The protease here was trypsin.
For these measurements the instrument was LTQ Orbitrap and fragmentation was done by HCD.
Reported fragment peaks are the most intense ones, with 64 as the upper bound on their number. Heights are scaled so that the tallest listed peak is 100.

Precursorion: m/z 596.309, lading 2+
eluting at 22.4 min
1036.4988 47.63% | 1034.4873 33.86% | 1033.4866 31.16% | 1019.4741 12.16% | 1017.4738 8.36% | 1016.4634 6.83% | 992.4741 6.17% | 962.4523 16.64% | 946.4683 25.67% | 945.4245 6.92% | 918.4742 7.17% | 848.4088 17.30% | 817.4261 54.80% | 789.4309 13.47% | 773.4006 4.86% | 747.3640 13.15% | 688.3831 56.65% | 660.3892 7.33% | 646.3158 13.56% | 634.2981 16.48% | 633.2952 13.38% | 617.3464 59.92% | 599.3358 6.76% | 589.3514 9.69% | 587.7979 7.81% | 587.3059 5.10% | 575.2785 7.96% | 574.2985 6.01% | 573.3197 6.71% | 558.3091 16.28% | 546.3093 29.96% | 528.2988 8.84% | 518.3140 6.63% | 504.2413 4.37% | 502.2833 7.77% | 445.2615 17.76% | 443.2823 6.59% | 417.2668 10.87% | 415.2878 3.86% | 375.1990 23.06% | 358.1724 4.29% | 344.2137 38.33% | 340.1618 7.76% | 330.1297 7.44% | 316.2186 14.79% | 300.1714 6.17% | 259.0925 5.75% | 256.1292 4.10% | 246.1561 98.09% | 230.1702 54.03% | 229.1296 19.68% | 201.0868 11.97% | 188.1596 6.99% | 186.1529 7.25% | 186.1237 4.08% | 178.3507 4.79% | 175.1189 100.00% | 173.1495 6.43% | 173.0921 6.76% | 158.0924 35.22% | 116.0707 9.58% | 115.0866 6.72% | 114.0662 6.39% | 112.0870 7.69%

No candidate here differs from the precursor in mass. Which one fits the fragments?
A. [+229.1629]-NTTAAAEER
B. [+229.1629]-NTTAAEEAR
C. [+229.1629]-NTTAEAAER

B, namely [+229.1629]-NTTAAEEAR. The counts of b and y ions that match are 11 for A, 15 for B and 11 for C.

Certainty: confident
Annotated peaks: 112.0870 = immonium R-NH3; 158.0924 = y1-NH3+; 173.0921 = TA internal; 175.1189 = y1+; 201.0868 = AE internal; 229.1296 = y2-NH3+; 230.1702 = cleaved tag; 246.1561 = y2+; 259.0925 = EE internal; 316.2186 = a1+; 330.1297 = AEE internal; 344.2137 = b1+; 358.1724 = y3-NH3+; 375.1990 = y3+; 417.2668 = a2+; 445.2615 = b2+; 504.2413 = y4+; 518.3140 = a3+; 528.2988 = b3-H2O+; 546.3093 = b3+; 575.2785 = y5+; 587.3059 = parent-H2O++; 587.7979 = parent-NH3++; 589.3514 = a4+; 599.3358 = b4-H2O+; 617.3464 = b4+; 646.3158 = y6+; 660.3892 = a5+; 688.3831 = b5+; 747.3640 = y7+; 789.4309 = a6+; 817.4261 = b6+; 848.4088 = y8+; 918.4742 = a7+; 946.4683 = b7+